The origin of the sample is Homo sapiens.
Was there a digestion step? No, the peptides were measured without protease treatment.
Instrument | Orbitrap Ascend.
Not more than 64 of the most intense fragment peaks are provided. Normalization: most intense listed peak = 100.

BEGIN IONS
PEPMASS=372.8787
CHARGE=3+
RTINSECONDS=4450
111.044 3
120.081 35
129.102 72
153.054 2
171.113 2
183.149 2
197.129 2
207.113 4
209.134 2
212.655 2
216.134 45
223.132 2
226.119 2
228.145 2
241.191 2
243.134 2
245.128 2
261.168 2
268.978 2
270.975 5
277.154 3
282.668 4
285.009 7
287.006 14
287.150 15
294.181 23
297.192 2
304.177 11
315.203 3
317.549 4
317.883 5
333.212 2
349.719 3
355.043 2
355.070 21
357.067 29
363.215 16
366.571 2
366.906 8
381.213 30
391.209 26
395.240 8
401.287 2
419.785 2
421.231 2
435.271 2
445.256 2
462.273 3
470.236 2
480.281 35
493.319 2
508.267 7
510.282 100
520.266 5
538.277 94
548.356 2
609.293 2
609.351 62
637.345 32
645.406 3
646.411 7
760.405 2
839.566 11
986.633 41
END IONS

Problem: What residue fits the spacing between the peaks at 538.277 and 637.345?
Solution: Observed 99.068, residue mass 99.068, matched to valine (V).

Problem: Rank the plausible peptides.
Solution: FRSFVVSKF 0.99

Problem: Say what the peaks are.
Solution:
imm(F)	120.08
y(2)-NH3	277.15
b(2)-NH3	287.15
y(2)	294.18
int. VSK-H2O	297.19
b(2)	304.18
int. VSK	315.20
a(3)	363.22
y(3)	381.21
b(3)	391.21
y(4)-H2O	462.27
y(4)	480.28
a(4)	510.28
b(4)-H2O	520.27
b(4)	538.28
a(5)	609.35
b(5)	637.35

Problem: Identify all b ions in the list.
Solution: b2, b3, b4 and b5.

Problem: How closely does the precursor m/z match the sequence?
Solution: theoretical_mz=372.8782; error=+1.3 ppm.

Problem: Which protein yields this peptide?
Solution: Protein SON (SON, P18583), residues 9 to 17.

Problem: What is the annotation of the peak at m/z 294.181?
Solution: m/z 294.181 represents y(2), namely the last 2 residues (KF), charge 1+.